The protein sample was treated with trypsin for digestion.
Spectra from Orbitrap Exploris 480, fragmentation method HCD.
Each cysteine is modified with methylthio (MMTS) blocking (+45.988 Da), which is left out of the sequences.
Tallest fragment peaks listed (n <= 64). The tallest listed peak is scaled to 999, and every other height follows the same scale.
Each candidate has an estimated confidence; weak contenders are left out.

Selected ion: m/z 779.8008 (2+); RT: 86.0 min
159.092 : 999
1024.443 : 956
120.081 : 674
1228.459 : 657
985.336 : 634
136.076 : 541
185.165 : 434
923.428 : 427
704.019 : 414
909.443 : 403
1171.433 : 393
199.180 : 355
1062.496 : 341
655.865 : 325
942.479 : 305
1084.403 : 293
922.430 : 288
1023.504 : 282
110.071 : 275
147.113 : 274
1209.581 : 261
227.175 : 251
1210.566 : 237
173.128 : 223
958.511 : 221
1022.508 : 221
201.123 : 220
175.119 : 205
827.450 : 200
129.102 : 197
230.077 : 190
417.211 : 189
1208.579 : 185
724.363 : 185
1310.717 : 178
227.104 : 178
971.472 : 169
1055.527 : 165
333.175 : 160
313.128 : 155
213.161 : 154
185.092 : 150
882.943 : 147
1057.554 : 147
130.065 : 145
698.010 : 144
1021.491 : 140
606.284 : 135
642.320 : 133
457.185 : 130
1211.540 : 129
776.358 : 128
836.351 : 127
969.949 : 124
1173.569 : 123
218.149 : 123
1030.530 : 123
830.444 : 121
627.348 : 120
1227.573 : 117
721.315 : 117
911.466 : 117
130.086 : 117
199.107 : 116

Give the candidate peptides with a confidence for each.
#1 GSWGSVCDDSWGEK: firm, 99%

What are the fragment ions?
y(1)-18 = 129.102 | y(1)-17 = 130.086 | y(1) = 147.113 | imm W = 159.092 | b(3)-18 = 313.128 | y(3) = 333.175 | b(5)-18 = 457.185 | y(5) = 606.284 | y(6) = 721.315 | y(7) = 836.351 | y(8) = 985.336 | y(9) = 1084.403 | y(10) = 1171.433 | y(11) = 1228.459

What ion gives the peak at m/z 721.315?
The ion observed at m/z 721.315 is y(6). It represents the last 6 residues (DSWGEK), charge 1+.

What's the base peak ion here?
You are looking at imm W at m/z 159.092, which corresponds to the immonium ion of tryptophan.

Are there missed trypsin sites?
No, none.

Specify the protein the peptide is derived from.
Cd5 molecule-like (Cd5l, A6J603), residues 261 to 274; it is shared, with other genes numbering 1.